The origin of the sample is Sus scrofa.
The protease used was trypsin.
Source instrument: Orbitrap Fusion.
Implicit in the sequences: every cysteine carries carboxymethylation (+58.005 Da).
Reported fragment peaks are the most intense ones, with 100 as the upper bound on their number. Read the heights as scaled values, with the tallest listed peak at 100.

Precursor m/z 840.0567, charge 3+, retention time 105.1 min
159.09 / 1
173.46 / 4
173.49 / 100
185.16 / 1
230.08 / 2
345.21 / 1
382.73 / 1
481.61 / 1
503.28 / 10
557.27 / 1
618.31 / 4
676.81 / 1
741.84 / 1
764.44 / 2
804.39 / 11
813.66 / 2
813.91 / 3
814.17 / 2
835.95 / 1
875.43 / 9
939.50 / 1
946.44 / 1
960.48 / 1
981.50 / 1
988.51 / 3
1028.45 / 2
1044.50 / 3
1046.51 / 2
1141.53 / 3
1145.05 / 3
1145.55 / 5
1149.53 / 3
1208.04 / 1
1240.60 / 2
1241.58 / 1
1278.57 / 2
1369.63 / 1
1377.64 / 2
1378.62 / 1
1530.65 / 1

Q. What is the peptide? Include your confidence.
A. NDGGSPVTHYIVECLAWDPTGTK (confidence 0.99)

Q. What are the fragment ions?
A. 159.09 imm W, 230.08 b2, 503.28 y5, 618.31 y6, 676.81 b13-NH3++, 804.39 y7, 875.43 y8, 946.44 y16++, 988.51 y9, 1028.45 b10, 1044.50 y18++, 1141.53 b11, 1145.05 y21++, 1145.55 y21++ isotope, 1149.53 y10, 1240.60 b12, 1278.57 y11, 1369.63 b13, 1377.64 y12, 1530.65 b14

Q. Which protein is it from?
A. Titin (A0A480SN35), residues 10812 to 10834; it is shared, with other genes numbering 19.

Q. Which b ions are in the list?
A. b2, b10, b11, b12, b13 and b14.

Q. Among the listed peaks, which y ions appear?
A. y5, y6, y7, y8, y9, y10, y11, y12, y16, y18 and y21.